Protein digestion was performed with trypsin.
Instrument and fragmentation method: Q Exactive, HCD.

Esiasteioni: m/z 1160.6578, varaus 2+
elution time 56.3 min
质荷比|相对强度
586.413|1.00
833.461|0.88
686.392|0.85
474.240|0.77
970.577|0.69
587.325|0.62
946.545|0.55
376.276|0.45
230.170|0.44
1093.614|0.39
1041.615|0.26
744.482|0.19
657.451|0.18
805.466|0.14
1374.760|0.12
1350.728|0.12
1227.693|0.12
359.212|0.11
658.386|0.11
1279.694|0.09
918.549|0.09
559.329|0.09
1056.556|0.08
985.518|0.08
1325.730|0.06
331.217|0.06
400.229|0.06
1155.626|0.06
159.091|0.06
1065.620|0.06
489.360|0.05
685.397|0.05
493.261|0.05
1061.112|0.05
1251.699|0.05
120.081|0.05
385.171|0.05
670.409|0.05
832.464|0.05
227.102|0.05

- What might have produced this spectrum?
  * (tmt)-EDLVFIFWAPESAPLK(tmt)	99%

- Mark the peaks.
  F immonium: 120.081
W immonium: 159.091
int. PE: 227.102
tag ion: 230.170
a1: 331.217
b1: 359.212
y1: 376.276
int. APES: 385.171
b2: 474.240
y2: 489.360
a3: 559.329
y3: 586.413
b3: 587.325
y4: 657.451
b4: 686.392
y5: 744.482
a5: 805.466
b5: 833.461
a6: 918.549
b6: 946.545
y7: 970.577
y8: 1041.615
a7: 1065.620
b7: 1093.614
y9: 1227.693
a8: 1251.699
b8: 1279.694
b9: 1350.728
y10: 1374.760

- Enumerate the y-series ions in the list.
  y1, y2, y3, y4, y5, y7, y8, y9 and y10.

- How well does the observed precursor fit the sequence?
  The theoretical m/z is 1160.6533, which gives an error of +3.9 ppm.

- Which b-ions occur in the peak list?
  b1, b2, b3, b4, b5, b6, b7, b8 and b9.